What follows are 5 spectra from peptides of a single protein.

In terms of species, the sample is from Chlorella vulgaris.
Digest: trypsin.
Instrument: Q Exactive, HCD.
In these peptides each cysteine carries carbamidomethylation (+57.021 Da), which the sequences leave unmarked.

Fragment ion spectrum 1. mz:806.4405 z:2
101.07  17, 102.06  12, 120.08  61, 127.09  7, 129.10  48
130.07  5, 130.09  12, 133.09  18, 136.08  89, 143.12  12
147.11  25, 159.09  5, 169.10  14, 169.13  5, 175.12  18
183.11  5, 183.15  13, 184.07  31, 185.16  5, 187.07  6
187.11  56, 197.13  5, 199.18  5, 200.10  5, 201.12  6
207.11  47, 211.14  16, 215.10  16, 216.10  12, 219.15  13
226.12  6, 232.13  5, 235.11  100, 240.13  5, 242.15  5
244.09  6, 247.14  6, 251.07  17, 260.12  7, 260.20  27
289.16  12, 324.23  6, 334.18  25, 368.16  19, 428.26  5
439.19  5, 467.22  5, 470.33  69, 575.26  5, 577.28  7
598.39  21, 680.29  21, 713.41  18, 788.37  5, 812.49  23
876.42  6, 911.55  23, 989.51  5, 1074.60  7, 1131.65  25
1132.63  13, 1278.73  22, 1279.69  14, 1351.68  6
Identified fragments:
ion	m/z
b2+	235.11
imm(Y)	136.08
y4+	470.33
imm(F)	120.08
internal VD-CO	187.11
y1-H2O+	129.10
a2+	207.11
y2+	260.20
y11+	1131.65
b3+	334.18
y1+	147.11
y8+	812.49
y9+	911.55
y12+	1278.73
y6+	598.39
internal FGY	368.16
y7+	713.41
internal PL	211.14
internal VD	215.10
internal AP	169.10
internal VF-CO	219.15
internal PL-CO	183.15
y1-NH3+	130.09
y10+	1074.60
internal DGA	244.09
internal GAP	226.12
internal VF	247.14
internal PLL	324.23
Proposed peptide: YAVFGYVVDGAPLLK
Chance of being right: 0.99

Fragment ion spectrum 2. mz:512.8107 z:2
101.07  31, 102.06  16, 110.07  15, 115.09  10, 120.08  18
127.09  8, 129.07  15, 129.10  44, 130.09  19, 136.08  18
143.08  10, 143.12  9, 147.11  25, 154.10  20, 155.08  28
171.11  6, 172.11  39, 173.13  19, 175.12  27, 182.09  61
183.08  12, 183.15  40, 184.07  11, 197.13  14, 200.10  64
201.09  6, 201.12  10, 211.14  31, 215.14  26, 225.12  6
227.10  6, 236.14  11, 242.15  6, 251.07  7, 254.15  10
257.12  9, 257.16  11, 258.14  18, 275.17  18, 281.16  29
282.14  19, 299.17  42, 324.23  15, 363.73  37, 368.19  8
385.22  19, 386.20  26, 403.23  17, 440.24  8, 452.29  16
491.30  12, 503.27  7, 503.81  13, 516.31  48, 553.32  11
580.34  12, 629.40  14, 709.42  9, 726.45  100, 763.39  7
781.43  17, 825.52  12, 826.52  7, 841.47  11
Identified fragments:
ion	m/z
y6+	726.45
b2+	200.10
b2-H2O+	182.09
y4+	516.31
y1-H2O+	129.10
b3+	299.17
internal PI-CO	183.15
a2+	172.11
y6++	363.73
internal PI	211.14
a1+	101.07
b3-H2O+	281.16
y3-NH3+	386.20
y1+	147.11
b3-NH3+	282.14
y3-H2O+	385.22
y1-NH3+	130.09
y2-NH3+	258.14
y2+	275.17
y3+	403.23
internal PIIQ	452.29
internal PII	324.23
y5+	629.40
internal VP	197.13
prec-H2O++	503.81
internal PIIQQ	580.34
y7+	825.52
b2-NH3+	183.08
b5-H2O+	491.30
y2-H2O+	257.16
internal AV-CO	143.12
internal QQ	257.12
y6-NH3+	709.42
internal IQ	242.15
internal AV	171.11
Proposed peptide: QAVPIIQQK
Chance of being right: 0.99

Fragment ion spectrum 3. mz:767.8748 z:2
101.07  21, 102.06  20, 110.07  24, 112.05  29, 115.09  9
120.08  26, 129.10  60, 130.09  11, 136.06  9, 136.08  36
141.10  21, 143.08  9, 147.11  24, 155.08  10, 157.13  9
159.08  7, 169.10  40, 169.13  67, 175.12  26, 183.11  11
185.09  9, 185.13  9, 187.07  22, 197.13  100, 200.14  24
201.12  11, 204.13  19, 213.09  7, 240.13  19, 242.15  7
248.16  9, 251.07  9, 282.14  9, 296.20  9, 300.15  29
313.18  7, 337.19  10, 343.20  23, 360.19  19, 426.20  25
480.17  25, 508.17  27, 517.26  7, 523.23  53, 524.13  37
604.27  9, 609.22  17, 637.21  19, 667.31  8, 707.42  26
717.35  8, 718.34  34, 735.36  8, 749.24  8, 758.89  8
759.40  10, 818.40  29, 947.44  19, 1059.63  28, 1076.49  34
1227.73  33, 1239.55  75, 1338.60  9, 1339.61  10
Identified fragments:
ion	m/z
b2+	197.13
y10+	1239.55
a2+	169.13
imm(Y)	136.08
y12++	718.34
y9+	1076.49
b7+	818.40
y1+	175.12
imm(E)	102.06
internal PVY	360.19
y8+	947.44
y5+	604.27
b3+	296.20
Proposed peptide: VPVYEETLEENGR
Chance of being right: 0.99

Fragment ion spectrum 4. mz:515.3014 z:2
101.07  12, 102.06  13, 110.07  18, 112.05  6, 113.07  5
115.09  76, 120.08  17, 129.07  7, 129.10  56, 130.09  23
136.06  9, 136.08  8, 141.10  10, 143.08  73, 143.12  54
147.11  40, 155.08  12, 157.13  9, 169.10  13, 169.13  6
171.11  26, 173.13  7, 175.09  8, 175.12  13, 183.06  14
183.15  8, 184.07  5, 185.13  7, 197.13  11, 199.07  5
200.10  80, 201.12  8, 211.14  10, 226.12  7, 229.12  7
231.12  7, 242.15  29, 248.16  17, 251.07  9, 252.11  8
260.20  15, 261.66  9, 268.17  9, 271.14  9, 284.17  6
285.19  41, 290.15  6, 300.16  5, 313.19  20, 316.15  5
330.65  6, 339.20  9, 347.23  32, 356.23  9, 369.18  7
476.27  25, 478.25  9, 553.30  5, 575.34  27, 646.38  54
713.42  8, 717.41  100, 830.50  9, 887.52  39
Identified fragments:
ion	m/z
y7+	717.41
b3+	200.10
a2+	115.09
b2+	143.08
y1-H2O+	129.10
y6+	646.38
internal GL-CO	143.12
a4+	285.19
y1+	147.11
y9+	887.52
y3+	347.23
internal AGL	242.15
y5+	575.34
internal GL	171.11
y4+	476.27
y1-NH3+	130.09
b4+	313.19
y2+	260.20
imm(E)	102.06
internal AG-CO	101.07
internal LA-CO	157.13
y8+	830.50
internal SL	201.12
internal LA	185.13
internal VE	229.12
internal AG	129.07
internal SL-CO	173.13
internal VES	316.15
internal AVE	300.16
Proposed peptide: AAGLAAVESLK
Chance of being right: 0.99

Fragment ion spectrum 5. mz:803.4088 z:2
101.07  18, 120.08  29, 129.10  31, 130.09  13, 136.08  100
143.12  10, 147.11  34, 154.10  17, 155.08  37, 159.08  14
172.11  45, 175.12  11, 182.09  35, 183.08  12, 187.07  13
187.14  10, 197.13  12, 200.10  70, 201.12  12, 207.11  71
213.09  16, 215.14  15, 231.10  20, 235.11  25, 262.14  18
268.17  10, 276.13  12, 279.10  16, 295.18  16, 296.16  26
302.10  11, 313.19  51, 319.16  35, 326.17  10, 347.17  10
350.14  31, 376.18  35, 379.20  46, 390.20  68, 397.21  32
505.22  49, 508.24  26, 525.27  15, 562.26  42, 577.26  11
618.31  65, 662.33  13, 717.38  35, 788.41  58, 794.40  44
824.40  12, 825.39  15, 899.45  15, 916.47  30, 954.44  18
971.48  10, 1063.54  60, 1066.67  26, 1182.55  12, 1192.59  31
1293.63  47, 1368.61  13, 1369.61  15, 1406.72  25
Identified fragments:
ion	m/z
b2+	200.10
y4+	390.20
y6+	618.31
y10+	1063.54
y8+	788.41
b3+	313.19
y5+	505.22
y12+	1293.63
a2+	172.11
prec-H2O++	794.40
b2-H2O+	182.09
y3+	319.16
y7+	717.38
y1+	147.11
b4-NH3+	397.21
y11+	1192.59
y1-H2O+	129.10
y9+	916.47
imm(F)	120.08
b3-NH3+	296.16
y13+	1406.72
internal TE	231.10
a1+	101.07
y2+	262.14
internal TE-H2O	213.09
b3-H2O+	295.18
b5-H2O+	525.27
y9-NH3+	899.45
internal LT	215.14
internal DA-CO	159.08
internal DA	187.07
y1-NH3+	130.09
b2-NH3+	183.08
internal FQ	276.13
internal LT-H2O	197.13
internal LT-CO	187.14
internal FQA	347.17
b9-NH3+	971.48
Proposed peptide: QALTEFQAVLDAGDK
Chance of being right: 0.99

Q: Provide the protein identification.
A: peptidylprolyl isomerase (D9Q98_005486, A0A9D4TM31).

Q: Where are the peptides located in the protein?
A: AAGLAAVESLK (153-163), QALTEFQAVLDAGDK (164-178), QAVPIIQQK (179-187), VPVYEETLEENGR (312-324), YAVFGYVVDGAPLLK (376-390).

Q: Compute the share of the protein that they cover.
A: 63 of the 414 residues, or 15%.